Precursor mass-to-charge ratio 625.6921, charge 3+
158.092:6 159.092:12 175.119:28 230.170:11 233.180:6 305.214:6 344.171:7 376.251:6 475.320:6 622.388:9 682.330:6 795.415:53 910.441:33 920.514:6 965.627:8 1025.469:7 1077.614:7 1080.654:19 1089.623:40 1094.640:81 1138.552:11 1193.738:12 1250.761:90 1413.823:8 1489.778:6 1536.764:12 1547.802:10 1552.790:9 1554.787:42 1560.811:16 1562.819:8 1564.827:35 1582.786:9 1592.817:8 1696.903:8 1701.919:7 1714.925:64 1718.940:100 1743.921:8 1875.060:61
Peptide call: [+304.2071]-K[+304.2071]LDDLYGTWR [near certain]
Formula: C74[13C]14H137N17[15N]4O23 | Mass error: -0.1 ppm | Share of listed intensity explained: 31% | Bonds covered: 7 of 9 | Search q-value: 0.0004 | Protein match: 60S ribosomal protein L4 (RPL4, A0A9F2MVS3) | Observed mass: 1874.054 Da | Stretches of unproven order: Y6-G7, T8-W9
What each peak is: y1-NH3 (158.092), imm. W (159.092), y1 (175.119), whole tag (305.214), y2-NH3 (344.171), y5 (682.330), y6 (795.415), y7 (910.441), b3 (965.627), y8 (1025.469), b4 (1080.654), y9 (1138.552), b5 (1193.738), b7 (1413.823), prec (1875.060)

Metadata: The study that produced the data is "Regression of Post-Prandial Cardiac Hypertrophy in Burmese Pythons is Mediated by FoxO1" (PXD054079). Species: Python bivittatus. Recorded for this sample: material: heart ventricle tissue; mixed: pooled feeding timepoints (TMT multiplex). The proteins had been digested by trypsin. MS instrument: Q Exactive HF-X. The software merged each recognised isotope cluster into one peak at charge 1.